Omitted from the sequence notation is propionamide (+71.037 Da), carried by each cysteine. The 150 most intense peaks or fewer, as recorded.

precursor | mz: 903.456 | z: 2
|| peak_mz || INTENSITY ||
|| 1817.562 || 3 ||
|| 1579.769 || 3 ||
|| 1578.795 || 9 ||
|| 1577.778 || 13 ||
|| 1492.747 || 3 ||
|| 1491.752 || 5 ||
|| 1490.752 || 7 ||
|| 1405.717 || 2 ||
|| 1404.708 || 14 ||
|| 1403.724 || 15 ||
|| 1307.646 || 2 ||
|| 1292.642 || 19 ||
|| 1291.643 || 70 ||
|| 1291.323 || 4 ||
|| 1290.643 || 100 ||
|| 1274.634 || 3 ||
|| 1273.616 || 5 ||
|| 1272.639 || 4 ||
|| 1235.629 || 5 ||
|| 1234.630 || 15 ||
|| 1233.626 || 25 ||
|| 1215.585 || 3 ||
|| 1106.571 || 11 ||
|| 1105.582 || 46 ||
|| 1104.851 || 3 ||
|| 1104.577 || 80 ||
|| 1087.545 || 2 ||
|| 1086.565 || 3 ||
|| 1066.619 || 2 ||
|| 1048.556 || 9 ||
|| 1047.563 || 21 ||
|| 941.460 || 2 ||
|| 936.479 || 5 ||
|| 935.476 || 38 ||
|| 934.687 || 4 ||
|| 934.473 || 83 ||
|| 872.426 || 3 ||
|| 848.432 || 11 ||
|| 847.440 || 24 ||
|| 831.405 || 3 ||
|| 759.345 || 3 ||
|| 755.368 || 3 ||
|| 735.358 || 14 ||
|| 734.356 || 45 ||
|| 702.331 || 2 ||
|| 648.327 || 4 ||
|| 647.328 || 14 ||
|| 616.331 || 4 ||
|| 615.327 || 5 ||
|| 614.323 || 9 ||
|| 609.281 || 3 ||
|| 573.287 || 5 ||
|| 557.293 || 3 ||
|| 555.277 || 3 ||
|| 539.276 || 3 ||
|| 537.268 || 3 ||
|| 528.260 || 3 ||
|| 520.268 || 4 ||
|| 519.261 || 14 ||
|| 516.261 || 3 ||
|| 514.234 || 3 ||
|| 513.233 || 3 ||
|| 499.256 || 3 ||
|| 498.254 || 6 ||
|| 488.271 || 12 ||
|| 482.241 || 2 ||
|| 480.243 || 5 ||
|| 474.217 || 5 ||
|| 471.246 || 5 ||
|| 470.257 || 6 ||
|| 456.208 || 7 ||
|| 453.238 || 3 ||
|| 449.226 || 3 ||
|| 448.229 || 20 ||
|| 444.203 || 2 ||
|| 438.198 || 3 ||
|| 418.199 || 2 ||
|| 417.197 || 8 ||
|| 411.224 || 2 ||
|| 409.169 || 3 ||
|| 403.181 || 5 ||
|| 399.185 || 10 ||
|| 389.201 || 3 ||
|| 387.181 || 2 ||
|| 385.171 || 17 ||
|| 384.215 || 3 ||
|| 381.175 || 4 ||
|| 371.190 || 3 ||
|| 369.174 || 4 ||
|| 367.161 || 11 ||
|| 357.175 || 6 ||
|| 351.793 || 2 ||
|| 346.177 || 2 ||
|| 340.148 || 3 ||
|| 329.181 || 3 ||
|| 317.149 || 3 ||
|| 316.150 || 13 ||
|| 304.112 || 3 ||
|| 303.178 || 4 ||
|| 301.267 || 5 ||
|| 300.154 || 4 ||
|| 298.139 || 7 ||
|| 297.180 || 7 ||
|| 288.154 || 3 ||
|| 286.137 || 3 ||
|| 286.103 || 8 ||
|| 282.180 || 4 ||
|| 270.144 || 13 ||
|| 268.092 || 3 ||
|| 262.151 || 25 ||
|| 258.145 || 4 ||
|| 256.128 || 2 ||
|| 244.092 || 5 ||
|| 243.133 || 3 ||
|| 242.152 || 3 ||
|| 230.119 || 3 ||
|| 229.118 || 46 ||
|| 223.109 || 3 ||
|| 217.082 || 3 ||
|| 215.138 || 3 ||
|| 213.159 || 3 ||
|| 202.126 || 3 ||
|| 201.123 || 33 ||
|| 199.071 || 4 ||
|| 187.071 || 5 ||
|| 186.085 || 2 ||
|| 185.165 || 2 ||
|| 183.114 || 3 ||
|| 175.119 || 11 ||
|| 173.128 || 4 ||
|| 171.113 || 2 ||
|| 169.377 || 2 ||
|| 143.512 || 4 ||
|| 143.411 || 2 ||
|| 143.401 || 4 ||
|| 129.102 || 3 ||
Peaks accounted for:
y1: 175.119
y2: 262.151
y3: 448.229
y4: 519.261
y5: 647.328
y6: 734.356
y7: 847.440
y8: 934.473
y9: 1047.563
y10: 1104.577
y11: 1233.626
y12: 1290.643
y13: 1403.724
y14: 1490.752
y15: 1577.778
b2: 229.118
b3: 316.150
b4: 403.181
b5: 516.261
b6: 573.287
b7: 702.331
b8: 759.345
b9: 872.426
y10-18: 1086.565
y10-17: 1087.545
y12-18: 1272.639
y12-17: 1273.616
b3-18: 298.139
b4-18: 385.171
b5-18: 498.254
b6-18: 555.277
b10-18: 941.460
a2: 201.123
a3: 288.154
a5: 488.271
int. LG: 171.113
int. GE: 187.071
int. ES-18: 199.071
int. ES: 217.082
int. GEG: 244.092
int. SLG: 258.145
int. ESS-18: 286.103
int. LGE: 300.154
int. ESS: 304.112
int. LSQ: 329.181
int. LGEG: 357.175
int. ESSL: 417.197
a2 M+1: 202.126
b2 M+1: 230.119
int. ESSL M+1: 418.199
b5-18 M+1: 499.256
y4 M+1: 520.268
y5 M+1: 648.327
y6 M+1: 735.358
y8 M+1: 935.476
y8 M+2: 936.479
y10 M+1: 1105.582
y11 M+1: 1234.630
y11 M+2: 1235.629
y12 M+1: 1291.643
y12 M+2: 1292.642
y14 M+1: 1491.752
y14 M+2: 1492.747
y15 M+1: 1578.795
Match: VESSLGEGLSLSQAWSR
ID confidence: 0.99
Modifications: none | Monoisotopic mass: 1804.8955 Da | Bond coverage: 15 of 16 | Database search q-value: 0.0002 | Precursor neutral mass: 1804.897 Da | Residues the ladder does not order: V1-E2

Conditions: Experimental condition: method: Q Exactive HF. Proteolytic enzyme: trypsin. MS2 fragmentation method: HCD.